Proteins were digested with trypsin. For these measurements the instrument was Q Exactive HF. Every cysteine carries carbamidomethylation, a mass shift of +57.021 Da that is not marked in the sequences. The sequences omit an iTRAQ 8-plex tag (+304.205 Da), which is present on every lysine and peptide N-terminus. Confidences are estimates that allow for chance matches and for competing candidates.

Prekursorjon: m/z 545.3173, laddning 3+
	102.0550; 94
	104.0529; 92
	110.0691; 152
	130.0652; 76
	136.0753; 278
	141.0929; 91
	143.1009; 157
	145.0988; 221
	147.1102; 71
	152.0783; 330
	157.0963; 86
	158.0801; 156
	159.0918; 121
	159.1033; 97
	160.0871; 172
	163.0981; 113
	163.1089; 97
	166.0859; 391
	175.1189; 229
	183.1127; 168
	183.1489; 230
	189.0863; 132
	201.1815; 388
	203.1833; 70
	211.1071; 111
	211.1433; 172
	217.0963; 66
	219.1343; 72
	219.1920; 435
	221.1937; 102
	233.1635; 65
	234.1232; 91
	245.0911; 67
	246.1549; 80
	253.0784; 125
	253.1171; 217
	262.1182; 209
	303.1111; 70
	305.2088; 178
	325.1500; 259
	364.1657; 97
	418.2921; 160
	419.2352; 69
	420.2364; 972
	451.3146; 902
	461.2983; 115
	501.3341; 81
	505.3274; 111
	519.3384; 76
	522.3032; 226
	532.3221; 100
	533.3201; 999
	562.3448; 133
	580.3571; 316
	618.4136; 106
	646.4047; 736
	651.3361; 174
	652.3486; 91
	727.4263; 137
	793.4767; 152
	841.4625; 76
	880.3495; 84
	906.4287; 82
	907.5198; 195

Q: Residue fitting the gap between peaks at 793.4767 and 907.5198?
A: The step is 114.0431; asparagine (N) has residue mass 114.0429 and matches it.

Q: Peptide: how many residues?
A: Residue count: 8.

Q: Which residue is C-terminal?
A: The residue is lysine (K).

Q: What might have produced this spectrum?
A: {"DIIFNFEK": 0.99}

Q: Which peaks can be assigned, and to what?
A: 102.0550 -> imm E | 305.2088 -> cleaved tag | 420.2364 -> b1 | 451.3146 -> y1 | 505.3274 -> a2 | 533.3201 -> b2 | 562.3448 -> y2-H2O | 580.3571 -> y2 | 618.4136 -> a3 | 646.4047 -> b3 | 727.4263 -> y3 | 793.4767 -> b4 | 841.4625 -> y4 | 907.5198 -> b5

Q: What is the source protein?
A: AP-1 complex subunit sigma-2 (C7M84_012133, A0A3R7SPJ6), residues 162 to 169.

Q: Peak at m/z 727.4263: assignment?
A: The peak at m/z 727.4263 belongs to y3, i.e. the last 3 residues (FEK), charge 1+.

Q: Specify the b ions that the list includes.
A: b1, b2, b3, b4 and b5.